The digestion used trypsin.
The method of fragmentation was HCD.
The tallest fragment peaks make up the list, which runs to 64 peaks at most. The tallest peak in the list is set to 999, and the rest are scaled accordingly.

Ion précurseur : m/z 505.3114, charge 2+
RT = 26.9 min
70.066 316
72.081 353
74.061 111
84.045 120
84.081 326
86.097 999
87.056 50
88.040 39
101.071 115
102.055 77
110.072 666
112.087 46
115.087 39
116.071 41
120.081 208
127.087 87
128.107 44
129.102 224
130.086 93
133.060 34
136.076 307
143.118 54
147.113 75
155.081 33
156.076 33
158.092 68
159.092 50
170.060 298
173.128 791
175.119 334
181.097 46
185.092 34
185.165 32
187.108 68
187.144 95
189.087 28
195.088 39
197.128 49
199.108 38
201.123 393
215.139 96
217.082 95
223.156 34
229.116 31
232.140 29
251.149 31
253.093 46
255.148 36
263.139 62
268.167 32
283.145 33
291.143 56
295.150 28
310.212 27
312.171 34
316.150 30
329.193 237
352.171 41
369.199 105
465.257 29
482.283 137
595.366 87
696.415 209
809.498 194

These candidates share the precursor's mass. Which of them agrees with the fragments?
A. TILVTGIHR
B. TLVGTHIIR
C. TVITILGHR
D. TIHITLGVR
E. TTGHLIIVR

Choose C, TVITILGHR. For the b and y ions, the match counts are 3 for A, 3 for B, 7 for C, 2 for D and 1 for E.

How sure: very high, 99%
Assignments: 72.081 -> imm. V | 74.061 -> a1+ | 86.097 -> imm. L/I | 110.072 -> imm. H | 112.087 -> imm. R-NH3 | 158.092 -> y1-NH3+ | 173.128 -> a2+ | 175.119 -> y1+ | 187.144 -> IT-CO internal | 195.088 -> GH internal | 197.128 -> IT-H2O internal | 201.123 -> b2+ | 215.139 -> IT internal | 295.150 -> y2-NH3+ | 352.171 -> y3-NH3+ | 369.199 -> y3+ | 465.257 -> y4-NH3+ | 482.283 -> y4+ | 595.366 -> y5+ | 696.415 -> y6+ | 809.498 -> y7+